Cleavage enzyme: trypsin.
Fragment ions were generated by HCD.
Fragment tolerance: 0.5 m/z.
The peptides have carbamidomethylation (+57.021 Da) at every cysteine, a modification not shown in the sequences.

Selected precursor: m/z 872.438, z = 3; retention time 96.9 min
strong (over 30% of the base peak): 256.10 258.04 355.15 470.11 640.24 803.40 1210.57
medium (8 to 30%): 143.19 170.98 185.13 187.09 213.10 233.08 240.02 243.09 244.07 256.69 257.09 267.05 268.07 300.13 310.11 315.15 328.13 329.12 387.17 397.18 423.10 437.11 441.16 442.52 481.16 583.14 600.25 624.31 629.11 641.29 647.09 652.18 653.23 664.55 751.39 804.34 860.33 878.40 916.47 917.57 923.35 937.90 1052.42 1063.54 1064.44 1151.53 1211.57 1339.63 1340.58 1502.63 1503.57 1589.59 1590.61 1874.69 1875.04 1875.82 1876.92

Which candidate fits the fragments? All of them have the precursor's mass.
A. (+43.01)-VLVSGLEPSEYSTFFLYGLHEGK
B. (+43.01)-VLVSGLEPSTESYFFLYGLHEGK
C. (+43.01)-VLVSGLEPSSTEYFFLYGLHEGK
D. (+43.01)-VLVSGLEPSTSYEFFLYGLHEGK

D, namely (+43.01)-VLVSGLEPSTSYEFFLYGLHEGK. The b and y ions that match come to 13 for A, 14 for B, 15 for C and 17 for D.

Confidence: strong, 90%
Peak identities:
* 187.09 = y2-NH3
* 256.10 = b2
* 315.15 = y3-H2O
* 355.15 = b3
* 470.11 = y4
* 481.16 = b5-H2O
* 583.14 = y5
* 640.24 = y6
* 641.29 = y6 isotope
* 803.40 = y7
* 804.34 = y7 isotope
* 916.47 = y8
* 917.57 = y8 isotope
* 937.90 = y16^2+
* 1063.54 = y9
* 1064.44 = y9 isotope
* 1210.57 = y10
* 1211.57 = y10 isotope
* 1339.63 = y11
* 1340.58 = y11 isotope
* 1502.63 = y12
* 1503.57 = y12 isotope
* 1589.59 = y13
* 1590.61 = y13 isotope
* 1874.69 = y16